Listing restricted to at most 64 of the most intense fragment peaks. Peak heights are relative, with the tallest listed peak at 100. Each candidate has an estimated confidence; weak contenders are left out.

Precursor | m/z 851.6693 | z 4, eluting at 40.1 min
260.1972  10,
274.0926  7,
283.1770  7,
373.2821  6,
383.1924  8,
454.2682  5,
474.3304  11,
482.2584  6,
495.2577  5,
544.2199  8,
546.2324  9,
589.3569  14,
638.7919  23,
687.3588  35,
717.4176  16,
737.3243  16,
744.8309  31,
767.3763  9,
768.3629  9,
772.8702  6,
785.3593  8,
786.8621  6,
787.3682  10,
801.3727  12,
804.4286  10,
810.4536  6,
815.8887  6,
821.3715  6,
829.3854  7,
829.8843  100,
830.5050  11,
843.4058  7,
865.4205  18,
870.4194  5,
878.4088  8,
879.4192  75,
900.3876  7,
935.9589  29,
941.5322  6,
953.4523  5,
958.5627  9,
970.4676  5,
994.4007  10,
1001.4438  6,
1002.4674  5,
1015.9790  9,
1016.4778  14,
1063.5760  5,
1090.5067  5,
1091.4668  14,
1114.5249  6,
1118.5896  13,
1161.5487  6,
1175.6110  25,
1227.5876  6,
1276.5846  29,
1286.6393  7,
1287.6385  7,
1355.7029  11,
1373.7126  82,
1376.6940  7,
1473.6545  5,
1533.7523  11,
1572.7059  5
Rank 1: (+57.02)-KPPDAGGC(+57.02)LHADPDLGVLC(+57.02)PTGC(+57.02)QLQDTLLK
Posterior probability: 0.60
Other contenders: K(+57.02)PPDAGGC(+57.02)LHADPDLGVLC(+57.02)PTGC(+57.02)QLQDTLLK, 0.05
The fragments leave the site open.
Fragment assignments, taking the likeliest candidate:
* 260.20 = y_2
* 283.18 = b_2
* 373.28 = y_3
* 383.19 = int. PDLG
* 474.33 = y_4
* 482.26 = int. PDLGV
* 495.26 = b_4
* 544.22 = int. PTGC(+57.02)Q
* 589.36 = y_5
* 638.79 = b_12++
* 687.36 = y_12++
* 717.42 = y_6
* 744.83 = b_14++
* 767.38 = y_13++
* 801.37 = b_15++
* 821.37 = b_16-NH3++
* 829.88 = b_16++
* 830.51 = y_7
* 870.42 = b_17-H2O++
* 879.42 = b_17++
* 935.96 = b_18++
* 941.53 = y_8-NH3
* 953.45 = b_9
* 958.56 = y_8
* 970.47 = y_27+++
* 1015.98 = b_19++
* 1016.48 = b_19++ isotope
* 1090.51 = b_10
* 1118.59 = y_9
* 1161.55 = b_11
* 1175.61 = y_10
* 1276.58 = b_12
* 1355.70 = y_12-H2O
* 1373.71 = y_12
* 1533.75 = y_13

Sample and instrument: In terms of species, the sample is from Sus scrofa domesticus. Sample details: material: decellularized heart extracellular matrix hydrogel. Proteins were proteolysed with trypsin. Measured on Q Exactive HF (HCD).